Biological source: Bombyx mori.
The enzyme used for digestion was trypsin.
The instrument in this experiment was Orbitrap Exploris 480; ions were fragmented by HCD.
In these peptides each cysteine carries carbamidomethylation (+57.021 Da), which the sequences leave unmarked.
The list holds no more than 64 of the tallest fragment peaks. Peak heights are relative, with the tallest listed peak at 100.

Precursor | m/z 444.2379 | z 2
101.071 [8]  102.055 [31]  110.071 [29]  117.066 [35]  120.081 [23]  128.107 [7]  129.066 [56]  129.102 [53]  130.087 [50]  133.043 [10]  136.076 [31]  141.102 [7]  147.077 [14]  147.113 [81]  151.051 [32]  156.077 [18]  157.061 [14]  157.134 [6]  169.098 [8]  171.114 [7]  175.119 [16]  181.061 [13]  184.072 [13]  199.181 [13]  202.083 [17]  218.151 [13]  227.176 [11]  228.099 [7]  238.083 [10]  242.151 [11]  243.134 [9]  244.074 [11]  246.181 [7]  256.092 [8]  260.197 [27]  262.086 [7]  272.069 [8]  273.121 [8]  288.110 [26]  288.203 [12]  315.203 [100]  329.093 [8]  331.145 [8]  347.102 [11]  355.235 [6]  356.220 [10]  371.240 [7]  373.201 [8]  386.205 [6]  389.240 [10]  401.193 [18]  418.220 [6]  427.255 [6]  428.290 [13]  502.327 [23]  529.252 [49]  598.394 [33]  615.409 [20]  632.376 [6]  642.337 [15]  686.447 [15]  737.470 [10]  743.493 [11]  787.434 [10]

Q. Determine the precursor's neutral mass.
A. It comes to 886.461 Da, via (m/z − 1.00728) × 2.

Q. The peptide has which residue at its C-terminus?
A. K = lysine.

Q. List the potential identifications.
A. [+42.0106]-SCGLLPAK, 0.90

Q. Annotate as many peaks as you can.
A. 102.055 -> a1, 129.102 -> y1-H2O, 130.087 -> y1-NH3, 133.043 -> imm. C(cam), 147.113 -> y1, 218.151 -> y2, 262.086 -> a2, 272.069 -> b2-H2O, 315.203 -> y3, 329.093 -> b3-H2O, 331.145 -> int(CGL), 347.102 -> b3, 428.290 -> y4, 598.394 -> y6

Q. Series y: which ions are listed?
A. y1, y2, y3, y4 and y6.

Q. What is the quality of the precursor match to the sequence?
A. The computed m/z is 444.2364; the error is therefore +3.4 ppm.

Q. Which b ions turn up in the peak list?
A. b3.